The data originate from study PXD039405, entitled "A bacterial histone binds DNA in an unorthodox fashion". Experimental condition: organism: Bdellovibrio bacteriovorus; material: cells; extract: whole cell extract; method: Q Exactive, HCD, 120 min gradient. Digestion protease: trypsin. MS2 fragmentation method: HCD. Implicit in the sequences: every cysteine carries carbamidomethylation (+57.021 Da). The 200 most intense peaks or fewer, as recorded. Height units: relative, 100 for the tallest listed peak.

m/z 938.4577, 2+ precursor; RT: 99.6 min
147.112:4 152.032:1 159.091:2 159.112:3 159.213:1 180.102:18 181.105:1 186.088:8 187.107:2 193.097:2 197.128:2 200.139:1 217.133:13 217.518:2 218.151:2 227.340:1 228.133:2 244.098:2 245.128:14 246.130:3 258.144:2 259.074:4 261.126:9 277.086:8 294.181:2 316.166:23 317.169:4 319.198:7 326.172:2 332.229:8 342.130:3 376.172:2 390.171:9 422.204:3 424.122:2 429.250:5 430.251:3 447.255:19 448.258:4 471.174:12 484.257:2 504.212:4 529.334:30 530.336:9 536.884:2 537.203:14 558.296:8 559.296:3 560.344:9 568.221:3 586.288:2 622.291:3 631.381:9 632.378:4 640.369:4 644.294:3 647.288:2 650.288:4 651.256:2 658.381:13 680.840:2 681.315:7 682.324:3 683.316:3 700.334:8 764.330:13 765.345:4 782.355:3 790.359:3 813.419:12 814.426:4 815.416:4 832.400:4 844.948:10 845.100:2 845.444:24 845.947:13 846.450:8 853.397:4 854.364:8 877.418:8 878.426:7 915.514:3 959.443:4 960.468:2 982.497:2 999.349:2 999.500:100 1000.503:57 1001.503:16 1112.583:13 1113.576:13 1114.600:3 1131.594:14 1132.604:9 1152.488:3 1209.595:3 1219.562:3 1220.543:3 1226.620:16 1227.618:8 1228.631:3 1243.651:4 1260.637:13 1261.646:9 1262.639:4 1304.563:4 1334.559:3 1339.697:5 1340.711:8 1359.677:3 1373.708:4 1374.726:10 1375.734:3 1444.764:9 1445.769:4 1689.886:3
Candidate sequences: {"IM(+15.99)EM(+15.99)LNIPEDEPITAK": "almost certain"}
Modifications: oxidation on M2 and oxidation on M4; Elemental formula: C80H134N18O29S2; Monoisotopic mass: 1874.9006 Da; Explained intensity: 48%; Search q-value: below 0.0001; Taxon: Bdellovibrio bacteriovorus; Observed mass: 1874.901 Da; Residues whose order the peaks leave open: I1-M2, P8-D10, P12-I13
Identified fragments:
- y1, 147.112
- b2-64, 197.128
- y2-18, 200.139
- y2, 218.151
- b2, 261.126
- y3, 319.198
- b3-64, 326.172
- PED internal, 342.130
- b3, 390.171
- M(+15.99)EM(+15.99) internal, 424.122
- PEDE internal, 471.174
- EM(+15.99)LN internal, 504.212
- y5, 529.334
- y5 M+1, 530.336
- b4, 537.203
- PEDEP internal, 568.221
- b5-64, 586.288
- a5, 622.291
- y6-18, 640.369
- b5, 650.288
- y6, 658.381
- b6-64, 700.334
- b6, 764.330
- b7-64, 813.419
- b7-64 M+1, 814.426
- b7, 877.418
- b7 M+1, 878.426
- y9, 999.500
- y9 M+1, 1000.503
- y9 M+2, 1001.503
- y10, 1112.583
- y11-17, 1209.595
- y11, 1226.620
- y11 M+1, 1227.618
- y11 M+2, 1228.631
- y12, 1339.697